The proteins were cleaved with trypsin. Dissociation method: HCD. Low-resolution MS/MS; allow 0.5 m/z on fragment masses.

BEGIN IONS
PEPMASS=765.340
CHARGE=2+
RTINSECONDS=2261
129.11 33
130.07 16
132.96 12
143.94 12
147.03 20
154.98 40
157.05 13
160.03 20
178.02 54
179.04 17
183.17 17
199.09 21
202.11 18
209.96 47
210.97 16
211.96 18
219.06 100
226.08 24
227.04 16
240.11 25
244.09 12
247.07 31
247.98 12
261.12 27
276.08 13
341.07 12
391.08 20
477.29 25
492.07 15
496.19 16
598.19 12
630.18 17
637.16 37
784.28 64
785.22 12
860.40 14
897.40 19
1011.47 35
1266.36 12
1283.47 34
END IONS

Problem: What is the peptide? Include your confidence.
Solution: M(ox)VGSQNIFC(cam)SENK
Estimated confidence: very high, 99%

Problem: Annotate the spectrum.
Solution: 219.06 = a2; 784.28 = y6; 637.16 = y5; 1011.47 = y8; 1283.47 = y11; 129.11 = y1-H2O; 247.07 = b2; 261.12 = y2; 477.29 = y4; 147.03 = y1; 391.08 = b4; 897.40 = y7; 276.08 = a3; 244.09 = y2-NH3; 785.22 = y6 M+1

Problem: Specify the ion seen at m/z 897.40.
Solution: Peak m/z 897.40 -> y7: the last 7 residues (IFCSENK), charge 1+.